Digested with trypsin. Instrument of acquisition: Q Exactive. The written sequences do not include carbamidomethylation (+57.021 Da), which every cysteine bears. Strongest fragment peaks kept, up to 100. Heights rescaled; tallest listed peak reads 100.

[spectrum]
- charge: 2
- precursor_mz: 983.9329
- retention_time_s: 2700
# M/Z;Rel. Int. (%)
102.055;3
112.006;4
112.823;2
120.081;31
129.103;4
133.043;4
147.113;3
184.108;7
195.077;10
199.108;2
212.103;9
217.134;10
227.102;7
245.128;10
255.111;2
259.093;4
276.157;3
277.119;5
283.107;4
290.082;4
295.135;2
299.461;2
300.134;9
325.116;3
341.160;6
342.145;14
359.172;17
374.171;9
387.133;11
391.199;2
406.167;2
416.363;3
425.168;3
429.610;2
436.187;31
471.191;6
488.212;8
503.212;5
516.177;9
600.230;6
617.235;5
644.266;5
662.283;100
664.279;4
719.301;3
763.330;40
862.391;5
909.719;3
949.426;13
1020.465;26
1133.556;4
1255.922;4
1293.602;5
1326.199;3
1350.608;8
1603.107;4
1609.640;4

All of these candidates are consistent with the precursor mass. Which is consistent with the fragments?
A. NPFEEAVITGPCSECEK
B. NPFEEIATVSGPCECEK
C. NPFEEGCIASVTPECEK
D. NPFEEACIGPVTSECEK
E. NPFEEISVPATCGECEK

C, sequence NPFEEGCIASVTPECEK.

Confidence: 99%
Peak identities:
y1: 147.113
y2: 276.157
y3: 436.187
y5: 662.283
y6: 763.330
y7: 862.391
y8: 949.426
y9: 1020.465
y10: 1133.556
y11: 1293.602
y12: 1350.608
b2: 212.103
b3: 359.172
b4: 488.212
y1-H2O: 129.103
y5-H2O: 644.266
b2-NH3: 195.077
b3-H2O: 341.160
b3-NH3: 342.145
b4-NH3: 471.191
b5-NH3: 600.230
a2: 184.108
internal TP: 199.108
internal PF-CO: 217.134
internal PE: 227.102
internal PF: 245.128
internal EE: 259.093
internal FE: 277.119
internal EC: 290.082
internal PFE: 374.171
internal PEC: 387.133
internal PFEE: 503.212
internal PECE: 516.177
imm. E: 102.055
imm. F: 120.081
imm. C(cam): 133.043